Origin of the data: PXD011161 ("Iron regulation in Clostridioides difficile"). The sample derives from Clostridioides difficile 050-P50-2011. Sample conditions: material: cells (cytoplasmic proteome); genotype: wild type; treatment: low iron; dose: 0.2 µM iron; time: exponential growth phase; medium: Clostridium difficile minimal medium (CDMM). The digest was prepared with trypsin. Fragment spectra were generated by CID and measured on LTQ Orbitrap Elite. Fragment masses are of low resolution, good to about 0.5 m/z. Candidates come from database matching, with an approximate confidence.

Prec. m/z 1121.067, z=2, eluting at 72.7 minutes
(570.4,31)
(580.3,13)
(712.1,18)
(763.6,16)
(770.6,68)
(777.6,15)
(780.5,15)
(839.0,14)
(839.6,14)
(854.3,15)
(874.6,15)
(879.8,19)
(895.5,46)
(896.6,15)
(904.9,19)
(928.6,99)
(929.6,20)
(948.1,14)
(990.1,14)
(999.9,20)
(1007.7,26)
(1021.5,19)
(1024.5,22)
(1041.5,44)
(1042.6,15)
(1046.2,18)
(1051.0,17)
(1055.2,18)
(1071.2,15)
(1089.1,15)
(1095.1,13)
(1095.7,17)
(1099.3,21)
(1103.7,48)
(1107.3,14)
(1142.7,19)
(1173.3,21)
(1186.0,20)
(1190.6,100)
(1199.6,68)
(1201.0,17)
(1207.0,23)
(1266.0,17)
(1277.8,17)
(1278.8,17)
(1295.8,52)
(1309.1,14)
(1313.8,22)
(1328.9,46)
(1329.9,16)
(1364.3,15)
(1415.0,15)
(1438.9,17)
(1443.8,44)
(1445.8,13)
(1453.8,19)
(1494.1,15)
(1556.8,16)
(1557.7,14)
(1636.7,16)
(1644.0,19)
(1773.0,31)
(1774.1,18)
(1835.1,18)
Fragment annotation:
m/z 928.6: y8
m/z 770.6: y6
m/z 1199.6: y11
m/z 1295.8: b12-H2O
m/z 895.5: b8-H2O
m/z 1328.9: y12
m/z 1443.8: y13
m/z 1041.5: y9
m/z 570.4: y4
m/z 1773.0: y16
m/z 1313.8: b12
m/z 1024.5: b9-H2O or y9-NH3
m/z 929.6: y8+i
m/z 1453.8: b14-H2O
m/z 1644.0: y15
m/z 1142.7: y10
m/z 1774.1: y16+i
m/z 1835.1: b17
m/z 1556.8: y14
m/z 1329.9: y12+i
m/z 780.5: b7-H2O
m/z 1557.7: y14+i
m/z 580.3: b5-H2O
Peptide: QQIVESLDEGTISASIYM(+15.99)LK
How sure: firm
PTMs: oxidation on M18
Chemical formula: C97H161N23O35S
Theoretical neutral mass: 2240.1246 Da
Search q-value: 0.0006
Precursor neutral mass: 2240.119 Da